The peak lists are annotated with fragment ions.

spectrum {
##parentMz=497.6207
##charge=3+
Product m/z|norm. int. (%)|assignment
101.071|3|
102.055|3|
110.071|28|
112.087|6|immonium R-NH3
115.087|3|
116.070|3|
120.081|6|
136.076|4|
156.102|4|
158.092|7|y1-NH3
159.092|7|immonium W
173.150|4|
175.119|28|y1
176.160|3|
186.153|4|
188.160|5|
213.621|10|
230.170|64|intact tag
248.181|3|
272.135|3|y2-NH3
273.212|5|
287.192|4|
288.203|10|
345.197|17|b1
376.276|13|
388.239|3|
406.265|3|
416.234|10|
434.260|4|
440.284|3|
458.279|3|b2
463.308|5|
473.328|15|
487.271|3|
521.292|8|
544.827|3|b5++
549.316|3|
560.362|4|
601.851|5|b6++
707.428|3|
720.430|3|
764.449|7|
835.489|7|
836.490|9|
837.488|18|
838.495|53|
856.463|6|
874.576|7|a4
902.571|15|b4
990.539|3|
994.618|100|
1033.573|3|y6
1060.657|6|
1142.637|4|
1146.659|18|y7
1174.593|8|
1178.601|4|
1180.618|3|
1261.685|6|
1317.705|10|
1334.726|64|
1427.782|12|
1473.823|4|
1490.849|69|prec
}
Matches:
1) [TMT6plex]-DISK[TMT6plex]WNNR [0.90]
Chemical formula: C60[13C]8H109N17[15N]2O18
Monoisotopic mass: 1489.8407 Da
Precursor error: -0.3 ppm
Intensity explained: 34%
Cleavages seen: 6 of 7
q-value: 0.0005
Taxon: Homo sapiens

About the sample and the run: Sample: Homo sapiens. Sample details: material: esophageal biopsy; multiplexed: Barrett's esophagus, paired adjacent normal and non-Barrett's control biopsies. Proteins were subjected to digestion with trypsin. Acquired on Q Exactive HF-X. Fragments with a clear isotope pattern were recalculated as singly charged ions.